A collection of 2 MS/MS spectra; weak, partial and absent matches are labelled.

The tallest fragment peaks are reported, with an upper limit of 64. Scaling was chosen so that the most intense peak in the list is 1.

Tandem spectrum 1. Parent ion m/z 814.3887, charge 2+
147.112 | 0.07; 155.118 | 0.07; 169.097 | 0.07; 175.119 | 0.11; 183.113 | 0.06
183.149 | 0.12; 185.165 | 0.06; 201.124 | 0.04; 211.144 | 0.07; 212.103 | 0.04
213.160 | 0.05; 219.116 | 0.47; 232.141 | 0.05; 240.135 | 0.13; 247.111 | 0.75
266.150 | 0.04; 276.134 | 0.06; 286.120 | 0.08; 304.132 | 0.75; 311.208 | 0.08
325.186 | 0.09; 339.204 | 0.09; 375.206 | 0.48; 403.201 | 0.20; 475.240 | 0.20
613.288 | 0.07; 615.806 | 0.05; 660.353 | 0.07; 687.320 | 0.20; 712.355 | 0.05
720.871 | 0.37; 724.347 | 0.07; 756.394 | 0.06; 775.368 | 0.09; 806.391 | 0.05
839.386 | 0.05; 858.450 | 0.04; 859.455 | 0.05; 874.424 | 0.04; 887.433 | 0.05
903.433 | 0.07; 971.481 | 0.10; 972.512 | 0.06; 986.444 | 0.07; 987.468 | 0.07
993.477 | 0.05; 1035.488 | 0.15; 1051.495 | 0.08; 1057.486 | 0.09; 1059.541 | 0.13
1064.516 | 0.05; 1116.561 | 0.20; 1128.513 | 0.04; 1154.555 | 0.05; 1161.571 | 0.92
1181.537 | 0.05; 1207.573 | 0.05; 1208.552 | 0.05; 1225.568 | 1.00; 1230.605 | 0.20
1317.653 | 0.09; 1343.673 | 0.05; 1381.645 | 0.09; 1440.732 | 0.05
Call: M[Oxidation]VGVPAAFDMM[Oxidation]LTGR - 55%; or M[Oxidation]VGVPAAFDM[Oxidation]MLTGR - 45%
Too few site-determining ions to place the modification firmly.
Explained peaks for the leading candidate:
y1 175.119
y2 232.141
y6 724.347
y8 986.444
y9 1057.486
y10 1128.513
y11 1225.568
y11++ 613.288
b2 247.111
b3 304.132
b4 403.201
y6-CH4SO 660.353
y9-CH4SO 993.477
y10-CH4SO 1064.516
y11-CH4SO 1161.571
y11-NH3 1208.552
y13-CH4SO 1317.653
b2-CH4SO 183.113
b3-CH4SO 240.135
b3-H2O 286.120
b4-CH4SO 339.204
a2 219.116
a3 276.134
a4 375.206
int(PA) 169.097
int(GVPA) 325.186

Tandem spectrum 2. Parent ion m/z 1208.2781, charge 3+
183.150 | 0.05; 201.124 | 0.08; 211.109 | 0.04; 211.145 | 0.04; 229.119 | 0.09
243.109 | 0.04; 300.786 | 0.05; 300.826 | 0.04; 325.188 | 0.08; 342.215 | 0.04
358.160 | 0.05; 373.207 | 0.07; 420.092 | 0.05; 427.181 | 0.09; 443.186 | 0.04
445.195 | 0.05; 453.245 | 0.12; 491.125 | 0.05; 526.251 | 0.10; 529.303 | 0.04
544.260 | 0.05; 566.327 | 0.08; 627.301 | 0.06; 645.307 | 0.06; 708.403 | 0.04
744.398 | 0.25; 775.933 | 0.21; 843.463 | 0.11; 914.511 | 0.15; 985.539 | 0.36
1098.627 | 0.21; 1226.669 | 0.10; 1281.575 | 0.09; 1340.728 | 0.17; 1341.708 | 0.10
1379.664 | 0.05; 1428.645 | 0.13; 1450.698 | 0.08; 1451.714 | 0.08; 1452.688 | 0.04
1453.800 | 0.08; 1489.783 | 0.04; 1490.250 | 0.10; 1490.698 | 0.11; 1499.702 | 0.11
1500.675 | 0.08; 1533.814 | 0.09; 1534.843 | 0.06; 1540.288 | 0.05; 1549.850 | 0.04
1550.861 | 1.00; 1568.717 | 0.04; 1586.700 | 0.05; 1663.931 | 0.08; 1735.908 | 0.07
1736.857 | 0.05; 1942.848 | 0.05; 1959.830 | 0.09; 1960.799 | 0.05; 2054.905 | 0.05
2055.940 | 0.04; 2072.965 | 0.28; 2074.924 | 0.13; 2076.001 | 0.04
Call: EVESVTPEHC[Carbamidomethyl]IFASNTSALPINQIAAVSQRPEK - 99%
Explained intensity: 76%; Cleavages seen: 21 of 32
Explained peaks:
y3 373.207
y4 529.303
y6 744.398
y7 843.463
y8 914.511
y9 985.539
y10 1098.627
y11 1226.669
y12 1340.728
y13 1453.800
y14 1550.861
y14++ 775.933
y15 1663.931
y27++ 1489.783
y28++ 1540.288
b2 229.119
b3 358.160
b4 445.195
b5 544.260
b6 645.307
b11 1281.575
b12 1428.645
b13 1499.702
b14 1586.700
b19 2072.965
y14-NH3 1533.814
b2-H2O 211.109
b4-H2O 427.181
b5-H2O 526.251
b6-H2O 627.301
b14-H2O 1568.717
b18-NH3 1942.848
b19-NH3 2055.940
a2 201.124
int(LP-CO) 183.150
int(LP) 211.145
int(NQ) 243.109
int(PIN) 325.188
int(PINQ) 453.245
int(PINQI) 566.327

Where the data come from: Sample source (organism): Rattus norvegicus. Experimental condition: strain: Sprague-Dawley; material: liver; treatment: none (standard diet alone); dose: 0 mg/kg body weight; medium: standard diet; time: 12 weeks. Protease: trypsin. The peptide ions were fragmented by HCD; the mass spectrometer was Q Exactive.